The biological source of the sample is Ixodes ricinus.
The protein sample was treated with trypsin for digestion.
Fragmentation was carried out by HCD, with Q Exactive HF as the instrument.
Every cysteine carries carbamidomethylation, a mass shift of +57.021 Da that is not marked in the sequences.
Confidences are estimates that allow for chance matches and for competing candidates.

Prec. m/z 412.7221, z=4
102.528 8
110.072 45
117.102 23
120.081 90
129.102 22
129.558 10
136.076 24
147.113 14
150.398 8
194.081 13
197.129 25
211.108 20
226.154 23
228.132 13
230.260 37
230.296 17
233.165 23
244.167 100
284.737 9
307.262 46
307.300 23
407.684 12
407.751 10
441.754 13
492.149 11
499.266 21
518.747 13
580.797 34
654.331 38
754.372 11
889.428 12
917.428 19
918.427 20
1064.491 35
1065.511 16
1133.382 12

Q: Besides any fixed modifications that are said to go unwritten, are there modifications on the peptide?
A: No reportable modification.

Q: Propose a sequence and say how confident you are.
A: {"VQLFYDRTPFHPK": 0.99}

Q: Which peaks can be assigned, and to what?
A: 110.072 (Imm-H), 120.081 (Imm-F), 129.102 (y1-H2O), 136.076 (Imm-Y), 147.113 (y1), 211.108 (b2-NH3), 226.154 (y2-H2O), 228.132 (b2), 244.167 (y2), 441.754 (y7²⁺), 499.266 (y8²⁺), 580.797 (y9²⁺), 654.331 (y10²⁺)

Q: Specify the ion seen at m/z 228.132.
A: At m/z 228.132 the ion is b2, which denotes the first 2 residues (VQ), charge 1+.